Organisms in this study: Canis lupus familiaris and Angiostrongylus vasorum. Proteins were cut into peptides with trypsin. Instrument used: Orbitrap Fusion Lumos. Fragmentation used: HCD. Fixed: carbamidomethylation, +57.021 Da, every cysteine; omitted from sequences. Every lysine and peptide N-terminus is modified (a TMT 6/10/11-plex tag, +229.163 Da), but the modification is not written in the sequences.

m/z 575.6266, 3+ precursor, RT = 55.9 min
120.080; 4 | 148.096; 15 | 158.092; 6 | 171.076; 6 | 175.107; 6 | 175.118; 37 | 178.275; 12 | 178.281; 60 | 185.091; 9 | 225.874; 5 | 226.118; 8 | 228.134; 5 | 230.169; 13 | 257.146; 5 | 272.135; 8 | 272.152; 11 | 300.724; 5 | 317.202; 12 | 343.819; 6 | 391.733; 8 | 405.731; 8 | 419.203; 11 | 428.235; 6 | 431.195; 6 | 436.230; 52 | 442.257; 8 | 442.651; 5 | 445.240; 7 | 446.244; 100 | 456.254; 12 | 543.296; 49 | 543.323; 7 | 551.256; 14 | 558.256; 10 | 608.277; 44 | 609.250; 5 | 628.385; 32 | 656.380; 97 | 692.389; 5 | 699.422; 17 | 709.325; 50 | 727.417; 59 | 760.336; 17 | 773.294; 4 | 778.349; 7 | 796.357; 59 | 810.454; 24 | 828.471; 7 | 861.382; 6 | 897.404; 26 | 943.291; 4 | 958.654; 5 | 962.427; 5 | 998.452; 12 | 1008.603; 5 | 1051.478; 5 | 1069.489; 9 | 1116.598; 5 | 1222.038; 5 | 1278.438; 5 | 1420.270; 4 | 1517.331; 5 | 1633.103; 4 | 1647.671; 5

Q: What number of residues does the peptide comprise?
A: Residue count: 14.

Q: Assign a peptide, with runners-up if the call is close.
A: SEPLATTSTGDFNR
Reliability: near certain

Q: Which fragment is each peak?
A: 446.244 is b2, 656.380 is b4, 796.357 is y7, 727.417 is b5, 436.230 is y3, 709.325 is y6, 543.296 is b3, 608.277 is y5, 175.118 is y1, 628.385 is a4, 897.404 is y8, 810.454 is b6-18, 699.422 is a5, 551.256 is y4, 230.169 is whole tag, 317.202 is b1, 998.452 is y9, 419.203 is y3-17, 1069.489 is y10, 272.135 is y2-17, 828.471 is b6, 778.349 is y7-18, 428.235 is b2-18, 158.092 is y1-17, 1051.478 is y10-18, 120.080 is Imm-F

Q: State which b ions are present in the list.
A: b1, b2, b3, b4, b5 and b6.